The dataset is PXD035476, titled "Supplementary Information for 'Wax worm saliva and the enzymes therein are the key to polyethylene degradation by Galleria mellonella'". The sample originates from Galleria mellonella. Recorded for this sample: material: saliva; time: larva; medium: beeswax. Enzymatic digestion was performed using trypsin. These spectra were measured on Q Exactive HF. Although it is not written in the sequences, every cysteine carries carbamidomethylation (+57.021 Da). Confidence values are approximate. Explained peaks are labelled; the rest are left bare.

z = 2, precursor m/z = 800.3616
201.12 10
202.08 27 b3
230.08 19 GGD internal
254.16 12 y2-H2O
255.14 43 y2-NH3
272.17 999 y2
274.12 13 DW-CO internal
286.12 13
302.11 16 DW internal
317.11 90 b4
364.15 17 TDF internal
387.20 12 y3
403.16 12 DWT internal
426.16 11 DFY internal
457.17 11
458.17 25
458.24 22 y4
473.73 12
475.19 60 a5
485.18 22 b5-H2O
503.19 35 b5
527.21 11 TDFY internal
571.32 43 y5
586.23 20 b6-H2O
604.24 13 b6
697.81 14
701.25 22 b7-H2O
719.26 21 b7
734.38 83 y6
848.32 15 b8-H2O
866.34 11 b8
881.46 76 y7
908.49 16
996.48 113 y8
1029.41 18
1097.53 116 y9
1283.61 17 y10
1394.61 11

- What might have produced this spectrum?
  SGGDWTDFYIADPR - 99%

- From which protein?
  Beta-hexosaminidase (LOC113519915, A0A6J1WWZ0), residues 442 to 455.

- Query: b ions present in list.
  b3, b4, b5, b6, b7 and b8.